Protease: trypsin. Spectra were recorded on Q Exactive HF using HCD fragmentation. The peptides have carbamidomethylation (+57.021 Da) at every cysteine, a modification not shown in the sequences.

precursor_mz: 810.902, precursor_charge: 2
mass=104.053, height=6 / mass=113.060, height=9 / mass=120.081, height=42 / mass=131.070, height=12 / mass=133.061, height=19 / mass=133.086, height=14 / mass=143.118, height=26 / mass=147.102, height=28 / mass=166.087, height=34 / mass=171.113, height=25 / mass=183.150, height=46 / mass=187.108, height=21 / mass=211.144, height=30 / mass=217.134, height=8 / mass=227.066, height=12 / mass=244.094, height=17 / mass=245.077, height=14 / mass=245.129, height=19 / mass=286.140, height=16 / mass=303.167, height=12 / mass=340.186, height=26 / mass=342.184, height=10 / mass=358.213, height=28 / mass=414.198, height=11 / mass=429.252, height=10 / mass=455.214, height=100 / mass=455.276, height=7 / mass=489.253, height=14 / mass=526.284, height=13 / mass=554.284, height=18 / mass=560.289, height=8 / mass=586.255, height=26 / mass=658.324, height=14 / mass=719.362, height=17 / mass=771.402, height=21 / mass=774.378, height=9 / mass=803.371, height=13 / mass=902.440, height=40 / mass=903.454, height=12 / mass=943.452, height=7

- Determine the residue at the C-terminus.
  Phenylalanine, F.

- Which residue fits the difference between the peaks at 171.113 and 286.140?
  With a residue mass of 115.027, aspartate (D) matches the gap of 115.027.

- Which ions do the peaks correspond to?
  166.09 -> y1; 719.36 -> y6; 171.11 -> b2; 286.14 -> b3; 414.20 -> b4; 658.32 -> b6; 771.40 -> b7; 902.44 -> b8; 143.12 -> a2; 340.19 -> internal-PIE; 342.18 -> internal-LMP; 358.21 -> internal-PFL; 455.21 -> internal-PIED; 489.25 -> internal-PFLM; 554.28 -> internal-PIEDV; 104.05 -> imm(M); 120.08 -> imm(F)

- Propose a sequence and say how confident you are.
  AVDQPFLMPIEDVF (very high, 99%)

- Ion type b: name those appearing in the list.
  b2, b3, b4, b6, b7 and b8.

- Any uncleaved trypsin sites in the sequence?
  No missed sites.

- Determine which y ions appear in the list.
  y1 and y6.